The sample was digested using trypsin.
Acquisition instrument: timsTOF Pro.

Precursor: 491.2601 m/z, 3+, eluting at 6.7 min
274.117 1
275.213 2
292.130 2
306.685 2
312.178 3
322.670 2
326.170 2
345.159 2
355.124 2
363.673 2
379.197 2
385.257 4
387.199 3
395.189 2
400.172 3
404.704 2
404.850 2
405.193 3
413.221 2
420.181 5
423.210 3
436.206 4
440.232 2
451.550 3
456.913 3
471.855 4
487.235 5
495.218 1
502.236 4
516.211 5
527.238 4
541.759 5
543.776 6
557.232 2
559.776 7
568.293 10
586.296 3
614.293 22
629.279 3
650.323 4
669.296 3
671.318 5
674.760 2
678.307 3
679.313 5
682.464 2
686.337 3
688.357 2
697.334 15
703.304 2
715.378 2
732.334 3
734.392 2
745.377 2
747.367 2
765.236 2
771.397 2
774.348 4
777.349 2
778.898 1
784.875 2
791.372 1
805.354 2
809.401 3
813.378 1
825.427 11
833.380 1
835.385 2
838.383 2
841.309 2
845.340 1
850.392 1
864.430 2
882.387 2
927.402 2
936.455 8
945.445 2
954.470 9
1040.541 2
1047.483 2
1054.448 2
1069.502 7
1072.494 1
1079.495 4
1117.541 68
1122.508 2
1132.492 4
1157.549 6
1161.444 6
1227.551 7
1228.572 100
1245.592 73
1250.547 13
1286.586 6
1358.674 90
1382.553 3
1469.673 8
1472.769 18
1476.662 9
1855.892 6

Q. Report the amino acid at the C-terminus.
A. It is arginine (R).

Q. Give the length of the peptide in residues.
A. Number of residues: 11.

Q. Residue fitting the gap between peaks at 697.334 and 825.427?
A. They sit 128.093 apart, and that matches lysine (K) (residue mass 128.095).

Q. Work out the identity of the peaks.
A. 312.178 (y2) | 440.232 (y3) | 568.293 (y4) | 697.334 (y5) | 825.427 (y6) | 413.221 (y6 2+) | 954.470 (y7) | 1117.541 (y8) | 1245.592 (y9) | 1358.674 (y10) | 423.210 (y3-NH3) | 404.704 (y6-NH3 2+) | 936.455 (y7-H2O) | 1228.572 (y9-NH3) | 614.293 (y9-H2O 2+) | 292.130 (internal QY)

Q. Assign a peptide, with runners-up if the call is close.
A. ILQYEKEQQHR
Confidence: 0.99